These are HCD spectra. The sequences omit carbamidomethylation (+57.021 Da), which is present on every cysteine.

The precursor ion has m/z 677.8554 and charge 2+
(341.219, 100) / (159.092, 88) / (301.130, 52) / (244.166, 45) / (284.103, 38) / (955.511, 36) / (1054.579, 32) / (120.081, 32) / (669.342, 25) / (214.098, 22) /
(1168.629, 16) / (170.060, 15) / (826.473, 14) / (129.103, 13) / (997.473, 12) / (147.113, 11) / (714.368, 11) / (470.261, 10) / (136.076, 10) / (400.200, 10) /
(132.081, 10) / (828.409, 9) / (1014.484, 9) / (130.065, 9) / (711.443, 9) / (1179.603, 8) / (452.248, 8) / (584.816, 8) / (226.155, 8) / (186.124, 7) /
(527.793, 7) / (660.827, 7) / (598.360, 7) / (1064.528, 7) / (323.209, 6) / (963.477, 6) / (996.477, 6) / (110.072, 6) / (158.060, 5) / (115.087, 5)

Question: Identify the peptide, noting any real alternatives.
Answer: WNVEDLKEPPK 0.99

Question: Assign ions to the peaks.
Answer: y_3 = 341.219, immonium W = 159.092, b_2 = 301.130, y_2 = 244.166, b_2-NH3 = 284.103, y_8 = 955.511, y_9 = 1054.579, precursor-NH3(2+) = 669.342, y_10 = 1168.629, y_7 = 826.473, y_1-H2O = 129.103, b_8-NH3 = 997.473, y_1 = 147.113, y_4 = 470.261, b_3 = 400.200, b_8 = 1014.484, y_6 = 711.443, y_4-H2O = 452.248, y_10(2+) = 584.816, y_2-H2O = 226.155, y_9(2+) = 527.793, y_5 = 598.360, y_3-H2O = 323.209, b_8-H2O = 996.477

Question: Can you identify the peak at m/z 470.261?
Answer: Assignment for m/z 470.261: y_4, i.e. the last 4 residues (EPPK), charge 1+.

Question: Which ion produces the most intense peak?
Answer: At m/z 341.219: y_3, corresponding to the last 3 residues (PPK), charge 1+.